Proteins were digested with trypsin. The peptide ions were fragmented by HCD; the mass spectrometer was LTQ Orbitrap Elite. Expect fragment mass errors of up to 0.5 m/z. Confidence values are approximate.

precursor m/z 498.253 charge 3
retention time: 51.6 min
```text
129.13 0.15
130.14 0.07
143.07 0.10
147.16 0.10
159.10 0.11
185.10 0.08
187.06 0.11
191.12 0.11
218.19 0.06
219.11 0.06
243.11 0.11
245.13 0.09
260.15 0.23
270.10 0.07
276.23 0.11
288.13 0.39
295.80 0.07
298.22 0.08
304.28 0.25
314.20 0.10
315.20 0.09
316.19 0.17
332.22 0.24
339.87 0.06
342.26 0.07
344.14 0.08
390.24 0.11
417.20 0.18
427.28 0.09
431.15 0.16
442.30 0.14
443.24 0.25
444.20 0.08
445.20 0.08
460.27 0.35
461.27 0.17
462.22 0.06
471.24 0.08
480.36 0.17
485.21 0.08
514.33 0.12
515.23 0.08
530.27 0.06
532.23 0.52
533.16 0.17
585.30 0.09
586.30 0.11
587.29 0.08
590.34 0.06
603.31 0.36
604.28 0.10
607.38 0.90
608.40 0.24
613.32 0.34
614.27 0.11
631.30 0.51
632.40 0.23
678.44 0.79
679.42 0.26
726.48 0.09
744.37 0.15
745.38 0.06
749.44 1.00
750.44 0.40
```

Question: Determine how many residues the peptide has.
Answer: 13 residues in total.

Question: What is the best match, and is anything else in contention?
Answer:
- TWEDVIAAFQNAK | 0.99

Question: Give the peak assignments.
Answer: 147.16 = y1+, 218.19 = y2+, 332.22 = y3+, 460.27 = y4+, 607.38 = y5+, 304.28 = y5++, 678.44 = y6+, 339.87 = y6++, 749.44 = y7+, 603.31 = y11++, 288.13 = b2+, 417.20 = b3+, 532.23 = b4+, 631.30 = b5+, 744.37 = b6+, 129.13 = y1-H2O+, 314.20 = y3-H2O+, 442.30 = y4-H2O+, 443.24 = y4-NH3+, 590.34 = y5-NH3+, 270.10 = b2-H2O+, 613.32 = b5-H2O+, 260.15 = a2+, 159.10 = immonium W, 444.20 = y4-NH3+ isotope, 533.16 = b4+ isotope, 608.40 = y5+ isotope, 614.27 = b5-H2O+ isotope, 632.40 = b5+ isotope, 679.42 = y6+ isotope, 745.38 = b6+ isotope, 750.44 = y7+ isotope

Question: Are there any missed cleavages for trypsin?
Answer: No site was missed.